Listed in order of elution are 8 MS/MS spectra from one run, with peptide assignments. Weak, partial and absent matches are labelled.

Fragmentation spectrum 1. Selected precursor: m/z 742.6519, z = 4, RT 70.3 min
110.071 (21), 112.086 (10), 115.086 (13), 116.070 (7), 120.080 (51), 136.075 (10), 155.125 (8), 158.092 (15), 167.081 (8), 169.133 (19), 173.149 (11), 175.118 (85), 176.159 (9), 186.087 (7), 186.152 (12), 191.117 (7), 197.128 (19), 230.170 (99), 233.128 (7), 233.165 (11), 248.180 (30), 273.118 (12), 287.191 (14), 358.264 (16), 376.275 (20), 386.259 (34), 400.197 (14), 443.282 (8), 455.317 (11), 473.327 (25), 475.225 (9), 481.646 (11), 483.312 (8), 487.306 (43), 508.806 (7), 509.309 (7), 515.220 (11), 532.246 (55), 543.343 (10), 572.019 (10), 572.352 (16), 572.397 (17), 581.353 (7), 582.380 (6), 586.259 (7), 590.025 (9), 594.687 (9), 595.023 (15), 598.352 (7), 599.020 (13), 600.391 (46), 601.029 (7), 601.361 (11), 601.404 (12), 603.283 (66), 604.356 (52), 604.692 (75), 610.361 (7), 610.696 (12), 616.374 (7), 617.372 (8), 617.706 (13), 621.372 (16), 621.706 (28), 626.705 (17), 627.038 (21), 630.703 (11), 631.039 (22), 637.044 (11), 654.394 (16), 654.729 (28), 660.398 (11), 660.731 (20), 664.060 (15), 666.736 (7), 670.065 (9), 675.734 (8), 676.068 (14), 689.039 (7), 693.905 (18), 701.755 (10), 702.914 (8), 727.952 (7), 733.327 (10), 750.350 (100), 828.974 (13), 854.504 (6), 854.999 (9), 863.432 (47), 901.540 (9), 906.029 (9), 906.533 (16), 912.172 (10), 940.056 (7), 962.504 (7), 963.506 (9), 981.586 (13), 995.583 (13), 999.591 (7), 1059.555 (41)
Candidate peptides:
1. [+229.1629]-GVTIPYRPK[+229.1629]PSSS[+79.9663]PVIFAGGQDR - moderate, 65%
2. [+229.1629]-GVTIPYRPK[+229.1629]PS[+79.9663]SSPVIFAGGQDR - very low, 15%
3. [+229.1629]-GVTIPYRPK[+229.1629]PSS[+79.9663]SPVIFAGGQDR - very low, 15%
Assignments (first sequence): 750.350 -> y7; 230.170 -> whole tag; 175.118 -> y1; 603.283 -> y6; 532.246 -> y5; 120.080 -> F immonium; 863.432 -> y8; 600.391 -> b4; 487.306 -> b3; 1059.555 -> y10; 386.259 -> b2; 572.397 -> a4; 906.533 -> b13-98(2+) 13C; 358.264 -> a2; 158.092 -> y1-17; 400.197 -> y3-18; 287.191 -> b1; 273.118 -> y2-17; 515.220 -> y5-17; 733.327 -> y7-17; 112.086 -> R-17 immonium; 136.075 -> Y immonium; 475.225 -> y4; 906.029 -> b13-98(2+); 509.309 -> b7(2+) 13C; 586.259 -> y6-17; 186.087 -> internal-AGG; 508.806 -> b7(2+); 581.353 -> b12(3+); 962.504 -> y9; 582.380 -> b4-18

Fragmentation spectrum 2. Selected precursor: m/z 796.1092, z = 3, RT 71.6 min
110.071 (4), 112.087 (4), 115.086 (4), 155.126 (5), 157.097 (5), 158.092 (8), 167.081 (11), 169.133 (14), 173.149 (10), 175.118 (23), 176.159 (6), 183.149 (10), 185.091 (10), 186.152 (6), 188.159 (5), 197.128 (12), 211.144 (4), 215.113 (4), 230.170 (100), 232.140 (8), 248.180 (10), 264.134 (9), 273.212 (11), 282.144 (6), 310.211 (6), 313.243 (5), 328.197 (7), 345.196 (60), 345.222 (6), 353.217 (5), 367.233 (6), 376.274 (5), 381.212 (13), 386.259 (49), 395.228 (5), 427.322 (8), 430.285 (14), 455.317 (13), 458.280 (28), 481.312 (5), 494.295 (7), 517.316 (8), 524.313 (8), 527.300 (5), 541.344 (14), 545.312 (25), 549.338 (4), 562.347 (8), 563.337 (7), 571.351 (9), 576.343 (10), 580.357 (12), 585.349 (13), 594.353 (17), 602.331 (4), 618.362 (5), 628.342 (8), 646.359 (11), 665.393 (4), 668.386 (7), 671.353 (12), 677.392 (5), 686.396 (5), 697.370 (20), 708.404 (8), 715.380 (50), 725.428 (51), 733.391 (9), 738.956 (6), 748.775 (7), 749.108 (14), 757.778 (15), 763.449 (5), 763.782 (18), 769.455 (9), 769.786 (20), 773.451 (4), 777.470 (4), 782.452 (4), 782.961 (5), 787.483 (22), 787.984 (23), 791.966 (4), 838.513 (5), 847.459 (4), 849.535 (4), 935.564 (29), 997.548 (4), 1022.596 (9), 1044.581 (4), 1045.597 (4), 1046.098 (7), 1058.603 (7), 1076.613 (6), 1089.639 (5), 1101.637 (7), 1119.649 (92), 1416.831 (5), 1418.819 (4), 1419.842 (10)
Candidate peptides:
1. [+229.1629]-DLSTS[+79.9663]PK[+229.1629]PSPIPSPVLGR - very high, 98%
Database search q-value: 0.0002 | Order taken from the database: P12-S13, P14-V15
Assignments: 230.170 -> whole tag; 1119.649 -> y11; 345.196 -> b1; 725.428 -> y7; 715.380 -> b5-98; 935.564 -> y9; 458.280 -> b2; 545.312 -> b3; 787.984 -> y13(2+) 13C; 175.118 -> y1; 787.483 -> y13(2+); 541.344 -> y5; 169.133 -> internal-PV-28; 430.285 -> a2; 455.317 -> internal-PK[+229.1629]; 381.212 -> internal-PSPV; 585.349 -> b7-98(2+); 197.128 -> internal-PV; 167.081 -> internal-PS-18; 646.359 -> b4; 183.149 -> internal-PI-28; 185.091 -> internal-PS; 264.134 -> internal-PSP-18; 1022.596 -> y10; 628.342 -> b4-18; 708.404 -> y7-17; 427.322 -> internal-PK[+229.1629]-28; 232.140 -> y2; 517.316 -> a3; 158.092 -> y1-17; 524.313 -> y5-17; 1101.637 -> y11-18; 328.197 -> y3-17; 494.295 -> internal-PSPVL; 738.956 -> y12(2+); 345.222 -> y3; 310.211 -> internal-PVL; 367.233 -> internal-PVLG; 282.144 -> internal-PSP; 395.228 -> internal-PSPI; 527.300 -> b3-18; 677.392 -> b9-98(2+); 157.097 -> internal-PS-28; 763.449 -> p-98(3+); 618.362 -> a4; 838.513 -> y8; 215.113 -> y2-17; 849.535 -> internal-PK[+229.1629]PSPI; 112.087 -> R-17 immonium; 211.144 -> internal-PI; 782.452 -> b11-98(2+)

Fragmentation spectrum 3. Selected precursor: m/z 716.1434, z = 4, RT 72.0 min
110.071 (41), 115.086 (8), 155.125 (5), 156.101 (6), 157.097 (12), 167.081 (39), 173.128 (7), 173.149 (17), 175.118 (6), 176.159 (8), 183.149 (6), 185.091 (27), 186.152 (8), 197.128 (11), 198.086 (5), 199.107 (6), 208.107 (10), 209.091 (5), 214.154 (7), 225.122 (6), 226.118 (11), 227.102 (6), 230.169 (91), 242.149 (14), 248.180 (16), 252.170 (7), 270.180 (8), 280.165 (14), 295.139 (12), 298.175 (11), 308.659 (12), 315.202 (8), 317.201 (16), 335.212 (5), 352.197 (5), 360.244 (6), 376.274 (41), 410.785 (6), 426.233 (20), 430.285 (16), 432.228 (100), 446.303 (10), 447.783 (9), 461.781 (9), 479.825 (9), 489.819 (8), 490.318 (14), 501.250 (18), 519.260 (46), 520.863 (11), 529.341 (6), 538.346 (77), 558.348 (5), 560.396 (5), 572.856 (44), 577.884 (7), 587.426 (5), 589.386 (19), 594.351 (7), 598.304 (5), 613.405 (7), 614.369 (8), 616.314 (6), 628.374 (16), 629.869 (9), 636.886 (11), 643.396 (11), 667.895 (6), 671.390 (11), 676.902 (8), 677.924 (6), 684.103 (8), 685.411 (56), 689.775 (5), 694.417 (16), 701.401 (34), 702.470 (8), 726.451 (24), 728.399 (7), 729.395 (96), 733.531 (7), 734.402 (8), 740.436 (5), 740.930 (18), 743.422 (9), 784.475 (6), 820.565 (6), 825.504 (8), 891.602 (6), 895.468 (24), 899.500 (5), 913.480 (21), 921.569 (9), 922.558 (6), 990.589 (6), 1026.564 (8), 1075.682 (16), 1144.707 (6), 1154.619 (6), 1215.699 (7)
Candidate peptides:
1. [+229.1629]-SNSPLPSIQLQPQS[+79.9663]PSASK[+229.1629]K[+229.1629] - high, 90%
Order taken from the database: N2-Q11, P12-S14
Assignments: 230.169 -> whole tag; 538.346 -> y6(2+); 685.411 -> y9-98(2+); 572.856 -> y7-98(2+); 376.274 -> y1; 895.468 -> b7-17; 426.233 -> internal-PSIQ; 501.250 -> b3-17; 317.201 -> b1; 1075.682 -> y6; 280.165 -> internal-SPL-18; 636.886 -> y8-98(2+); 298.175 -> internal-SPL; 446.303 -> y4(2+); 489.819 -> y5(2+); 734.402 -> y9(2+); 733.531 -> y2; 891.602 -> y4; 820.565 -> y3; 1144.707 -> y7-98; 410.785 -> y3(2+); 529.341 -> y6-18(2+); 598.304 -> b4-17

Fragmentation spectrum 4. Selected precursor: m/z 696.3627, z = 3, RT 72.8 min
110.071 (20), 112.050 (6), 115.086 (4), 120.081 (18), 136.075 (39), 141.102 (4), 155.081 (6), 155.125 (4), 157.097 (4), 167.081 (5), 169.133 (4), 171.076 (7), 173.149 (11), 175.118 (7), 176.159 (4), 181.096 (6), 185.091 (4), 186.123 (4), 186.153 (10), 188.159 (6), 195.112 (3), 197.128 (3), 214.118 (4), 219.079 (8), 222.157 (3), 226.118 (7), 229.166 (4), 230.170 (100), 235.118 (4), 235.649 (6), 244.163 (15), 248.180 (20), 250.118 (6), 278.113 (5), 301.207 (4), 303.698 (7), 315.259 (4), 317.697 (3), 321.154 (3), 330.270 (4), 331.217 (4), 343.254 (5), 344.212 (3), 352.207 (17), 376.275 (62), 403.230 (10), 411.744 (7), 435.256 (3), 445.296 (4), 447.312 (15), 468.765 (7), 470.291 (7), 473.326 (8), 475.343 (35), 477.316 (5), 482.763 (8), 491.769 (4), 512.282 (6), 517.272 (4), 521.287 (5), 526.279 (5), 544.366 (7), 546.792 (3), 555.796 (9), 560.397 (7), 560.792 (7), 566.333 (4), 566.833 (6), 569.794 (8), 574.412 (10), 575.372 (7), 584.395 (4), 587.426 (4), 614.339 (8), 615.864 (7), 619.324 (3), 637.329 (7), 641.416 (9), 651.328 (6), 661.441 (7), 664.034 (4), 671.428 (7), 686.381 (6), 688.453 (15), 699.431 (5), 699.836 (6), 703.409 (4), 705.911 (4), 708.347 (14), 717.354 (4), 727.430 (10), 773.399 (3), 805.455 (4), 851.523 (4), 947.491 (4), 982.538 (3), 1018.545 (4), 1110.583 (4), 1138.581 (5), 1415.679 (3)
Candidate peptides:
1. [+229.1629]-TRFS[+79.9663]FNSSYNVVK[+229.1629] - high, 95%
Order taken from the database: S4-S8
Assignments: 230.170 -> whole tag; 376.275 -> y1; 136.075 -> Y immonium; 475.343 -> y2; 120.081 -> F immonium; 352.207 -> b4-98(2+); 244.163 -> b2(2+); 688.453 -> y4; 708.347 -> b10-98(2+); 574.412 -> y3; 482.763 -> b6-98(2+); 569.794 -> b8-98(2+); 671.428 -> y4-17; 470.291 -> b2-17; 651.328 -> b9-98(2+); 235.649 -> b2-17(2+); 1138.581 -> b8-98; 526.279 -> b7-98(2+); 331.217 -> b1; 851.523 -> y5; 703.409 -> b4-98; 1415.679 -> b10-98; 317.697 -> b3(2+)

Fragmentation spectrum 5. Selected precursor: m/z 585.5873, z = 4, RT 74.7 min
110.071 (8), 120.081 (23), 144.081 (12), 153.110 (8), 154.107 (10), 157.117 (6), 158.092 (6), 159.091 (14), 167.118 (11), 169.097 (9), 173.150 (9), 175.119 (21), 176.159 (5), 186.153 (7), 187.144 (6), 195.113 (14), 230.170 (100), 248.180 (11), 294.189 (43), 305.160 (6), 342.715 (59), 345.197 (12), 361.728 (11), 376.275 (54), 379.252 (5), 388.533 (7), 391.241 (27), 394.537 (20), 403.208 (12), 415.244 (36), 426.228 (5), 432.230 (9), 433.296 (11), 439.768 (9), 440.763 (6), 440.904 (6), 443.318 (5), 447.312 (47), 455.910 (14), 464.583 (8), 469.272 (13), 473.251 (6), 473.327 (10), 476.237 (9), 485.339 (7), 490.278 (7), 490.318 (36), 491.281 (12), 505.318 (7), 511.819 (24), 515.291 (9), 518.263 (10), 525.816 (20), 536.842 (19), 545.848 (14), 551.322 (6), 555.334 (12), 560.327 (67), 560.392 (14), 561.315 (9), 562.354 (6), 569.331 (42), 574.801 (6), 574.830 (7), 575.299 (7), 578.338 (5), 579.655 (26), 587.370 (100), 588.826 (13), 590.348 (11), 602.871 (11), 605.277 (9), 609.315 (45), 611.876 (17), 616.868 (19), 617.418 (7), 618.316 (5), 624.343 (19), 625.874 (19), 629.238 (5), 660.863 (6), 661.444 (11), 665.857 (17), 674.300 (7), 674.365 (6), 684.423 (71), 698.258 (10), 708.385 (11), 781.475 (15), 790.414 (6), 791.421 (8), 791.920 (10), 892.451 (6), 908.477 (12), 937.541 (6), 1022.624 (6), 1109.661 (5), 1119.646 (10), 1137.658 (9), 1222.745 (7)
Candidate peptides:
1. [+229.1629]-VRPAS[+79.9663]TGGLSLLPPPPGGK[+229.1629] - high, 90%
2. [+229.1629]-VRPAST[+79.9663]GGLSLLPPPPGGK[+229.1629] - very low, 10%
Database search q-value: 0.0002 | Order taken from the database: V1-R2, P3-G8
Assignments (first sequence): 587.370 -> y4; 230.170 -> whole tag; 684.423 -> y5; 342.715 -> y5(2+); 376.275 -> y1; 609.315 -> b10-18(2+); 294.189 -> y4(2+); 569.331 -> b10-98(2+); 490.318 -> y3; 391.241 -> y6(2+); 525.816 -> b9-98(2+); 625.874 -> b11-98(2+); 665.857 -> b11-18(2+); 781.475 -> y6; 469.272 -> b8-98(2+); 361.728 -> b5-98(2+); 433.296 -> y2; 518.263 -> b8(2+); 1137.658 -> b10-98; 439.768 -> y7(2+); 485.339 -> b2; 575.299 -> b9(2+) 13C; 440.763 -> b7-98(2+); 937.541 -> b8-98; 574.801 -> b9(2+); 618.316 -> b10(2+)

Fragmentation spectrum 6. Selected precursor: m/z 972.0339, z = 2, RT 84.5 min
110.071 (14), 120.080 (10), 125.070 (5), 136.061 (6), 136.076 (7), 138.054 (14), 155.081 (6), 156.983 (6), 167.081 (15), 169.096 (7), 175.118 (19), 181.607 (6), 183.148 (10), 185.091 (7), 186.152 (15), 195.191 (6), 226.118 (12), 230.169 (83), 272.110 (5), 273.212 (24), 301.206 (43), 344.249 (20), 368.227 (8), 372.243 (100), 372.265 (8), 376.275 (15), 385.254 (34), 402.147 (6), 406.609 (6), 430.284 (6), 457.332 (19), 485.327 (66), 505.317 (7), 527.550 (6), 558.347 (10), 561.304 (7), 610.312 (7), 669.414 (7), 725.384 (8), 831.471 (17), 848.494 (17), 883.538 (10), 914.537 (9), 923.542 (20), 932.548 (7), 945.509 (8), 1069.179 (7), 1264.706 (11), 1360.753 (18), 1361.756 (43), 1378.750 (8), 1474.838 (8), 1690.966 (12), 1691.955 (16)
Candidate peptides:
1. [+229.1629]-AALPSLTNPPSLS[+79.9663]PIR - moderate, 80%
2. [+229.1629]-AALPSLTNPPS[+79.9663]LSPIR - very low, 20%
Assignments (first sequence): 372.243 -> b2; 230.169 -> whole tag; 485.327 -> b3; 301.206 -> b1; 385.254 -> y3; 273.212 -> a1; 344.249 -> a2; 457.332 -> a3; 175.118 -> y1; 1360.753 -> y13-98; 848.494 -> y8-98; 167.081 -> internal-PS-18; 883.538 -> b7; 368.227 -> y3-17; 669.414 -> b5; 185.091 -> internal-PS

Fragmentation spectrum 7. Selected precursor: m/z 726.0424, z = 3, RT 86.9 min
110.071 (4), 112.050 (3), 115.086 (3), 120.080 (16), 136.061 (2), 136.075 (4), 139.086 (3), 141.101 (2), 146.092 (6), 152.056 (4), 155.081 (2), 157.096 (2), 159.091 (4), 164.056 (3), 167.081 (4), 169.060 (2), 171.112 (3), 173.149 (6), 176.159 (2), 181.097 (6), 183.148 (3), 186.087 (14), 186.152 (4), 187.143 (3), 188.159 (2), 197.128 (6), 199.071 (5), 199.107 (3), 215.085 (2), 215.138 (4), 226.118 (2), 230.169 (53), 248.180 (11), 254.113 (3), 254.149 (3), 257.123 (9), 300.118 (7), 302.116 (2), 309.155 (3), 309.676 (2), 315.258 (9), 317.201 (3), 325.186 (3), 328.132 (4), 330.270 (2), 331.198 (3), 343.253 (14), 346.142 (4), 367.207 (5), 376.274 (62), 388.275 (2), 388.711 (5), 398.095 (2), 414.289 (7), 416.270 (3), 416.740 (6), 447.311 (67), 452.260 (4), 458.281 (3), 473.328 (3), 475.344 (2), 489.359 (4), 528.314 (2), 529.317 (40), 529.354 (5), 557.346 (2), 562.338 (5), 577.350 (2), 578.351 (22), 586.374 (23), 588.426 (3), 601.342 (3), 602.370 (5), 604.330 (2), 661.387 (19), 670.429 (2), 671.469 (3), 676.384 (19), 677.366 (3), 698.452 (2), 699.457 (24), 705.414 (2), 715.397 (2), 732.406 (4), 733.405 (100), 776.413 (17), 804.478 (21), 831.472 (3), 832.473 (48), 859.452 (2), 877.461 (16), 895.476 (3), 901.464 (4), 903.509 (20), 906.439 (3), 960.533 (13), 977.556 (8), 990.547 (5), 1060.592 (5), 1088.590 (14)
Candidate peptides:
1. [+229.1629]-LADFGVAGQLTDT[+79.9663]MAK[+229.1629] - very high, 99%
Order taken from the database: L10-T13
Assignments: 733.405 -> b5; 447.311 -> y2; 376.274 -> y1; 230.169 -> whole tag; 832.473 -> b6; 529.317 -> b3; 578.351 -> y3; 804.478 -> a6; 903.509 -> b7; 676.384 -> b4; 661.387 -> y4-98; 776.413 -> y5-98; 877.461 -> y6-98; 120.080 -> F immonium; 186.087 -> internal-GQ; 1088.590 -> b9; 343.253 -> b1; 960.533 -> b8; 315.258 -> a1; 257.123 -> internal-AGQ; 414.289 -> b2; 197.128 -> internal-LT-18; 388.711 -> y5-98(2+); 1060.592 -> a9; 990.547 -> y7-98; 215.138 -> internal-LT; 171.112 -> internal-VA; 331.198 -> y4-98(2+); 187.143 -> internal-LT-28; 705.414 -> a5; 157.096 -> internal-GV; 398.095 -> internal-TDT[+79.9663]; 715.397 -> b5-18

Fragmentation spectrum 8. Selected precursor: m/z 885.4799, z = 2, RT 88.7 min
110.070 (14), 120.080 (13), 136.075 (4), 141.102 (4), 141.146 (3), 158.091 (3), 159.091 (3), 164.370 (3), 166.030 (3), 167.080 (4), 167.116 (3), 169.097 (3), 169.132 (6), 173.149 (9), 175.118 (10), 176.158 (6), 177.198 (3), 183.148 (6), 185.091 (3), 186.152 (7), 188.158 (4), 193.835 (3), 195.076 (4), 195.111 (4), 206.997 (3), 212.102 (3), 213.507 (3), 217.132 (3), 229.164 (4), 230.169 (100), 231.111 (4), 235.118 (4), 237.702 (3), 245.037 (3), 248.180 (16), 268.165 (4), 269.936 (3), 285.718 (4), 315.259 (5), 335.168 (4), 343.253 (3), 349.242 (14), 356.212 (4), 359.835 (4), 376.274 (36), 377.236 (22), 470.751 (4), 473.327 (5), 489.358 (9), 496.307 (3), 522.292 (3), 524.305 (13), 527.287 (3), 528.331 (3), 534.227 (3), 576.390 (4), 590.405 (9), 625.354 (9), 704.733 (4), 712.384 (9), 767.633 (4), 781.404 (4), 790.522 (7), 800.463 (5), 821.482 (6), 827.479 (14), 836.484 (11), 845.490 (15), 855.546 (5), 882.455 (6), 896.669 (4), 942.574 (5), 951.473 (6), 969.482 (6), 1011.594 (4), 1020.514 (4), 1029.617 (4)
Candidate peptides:
1. [+229.1629]-FFTSS[+79.9663]TSLTLK[+229.1629] - moderate, 65%
2. [+229.1629]-FFTSST[+79.9663]SLTLK[+229.1629] - very low, 25%
Assignments (first sequence): 230.169 -> whole tag; 376.274 -> y1; 377.236 -> b1; 349.242 -> a1; 524.305 -> b2; 120.080 -> F immonium; 836.484 -> p-98(2+); 489.358 -> y2; 712.384 -> b4; 625.354 -> b3; 590.405 -> y3; 790.522 -> y5; 882.455 -> b6-98; 969.482 -> b7-98; 781.404 -> b5-98; 496.307 -> a2

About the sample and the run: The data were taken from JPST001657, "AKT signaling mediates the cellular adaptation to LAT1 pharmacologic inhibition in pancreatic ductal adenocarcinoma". Sample organism: Homo sapiens. Peptides were produced with trypsin as the protease. Which instrument? Q Exactive.